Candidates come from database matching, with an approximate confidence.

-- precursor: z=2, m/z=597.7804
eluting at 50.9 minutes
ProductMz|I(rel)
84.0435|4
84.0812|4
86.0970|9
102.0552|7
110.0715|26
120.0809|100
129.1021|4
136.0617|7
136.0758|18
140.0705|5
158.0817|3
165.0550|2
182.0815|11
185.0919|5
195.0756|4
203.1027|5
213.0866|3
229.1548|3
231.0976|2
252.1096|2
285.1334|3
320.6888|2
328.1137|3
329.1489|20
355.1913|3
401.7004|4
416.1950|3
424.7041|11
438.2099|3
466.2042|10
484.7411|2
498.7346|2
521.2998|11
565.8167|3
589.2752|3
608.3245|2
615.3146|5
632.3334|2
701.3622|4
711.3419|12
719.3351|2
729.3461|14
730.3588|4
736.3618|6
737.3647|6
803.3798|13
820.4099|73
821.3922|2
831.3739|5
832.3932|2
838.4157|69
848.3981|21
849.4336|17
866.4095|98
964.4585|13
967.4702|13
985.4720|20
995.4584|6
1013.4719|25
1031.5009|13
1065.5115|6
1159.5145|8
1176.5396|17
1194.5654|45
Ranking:
1. ETDLRNHFY [99%]
Molecular formula: C53H75N15O17
Calculated monoisotopic mass: 1193.5465 Da
Matched intensity: 64%
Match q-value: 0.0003
Source protein: Pre-mRNA-splicing factor RBM22 (RBM22, Q9NW64)
Location: 245-253
Protein's organism: Homo sapiens
Order not shown by the fragments: none
Labelled peaks:
y1 182.0815
y2 329.1489
y3 466.2042
y5 736.3618
y6 849.4336
y7 964.4585
y8 1065.5115
b2 231.0976
b5 615.3146
b6 729.3461
b7 866.4095
b8 1013.4719
y5-NH3 719.3351
b2-H2O 213.0866
b3-H2O 328.1137
b6-H2O 711.3419
b7-H2O 848.3981
b7-H2O 2+ 424.7041
b8-H2O 995.4584
b8-NH3 2+ 498.7346
a1 102.0552
a2 203.1027
a7 838.4157
parent-NH3 2+ 589.2752
internal-NH 252.1096
internal-HF 285.1334
Imm-E-H2O 84.0435
Imm-L/I 86.0970
Imm-H 110.0715
Imm-F 120.0809
Imm-Y 136.0758

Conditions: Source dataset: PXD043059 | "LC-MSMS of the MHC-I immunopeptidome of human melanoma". The analysed material came from Homo sapiens. The sample: extract: MHC class I immunoprecipitated peptides. No protease was added before measurement. What were the spectra measured on? orbitrap.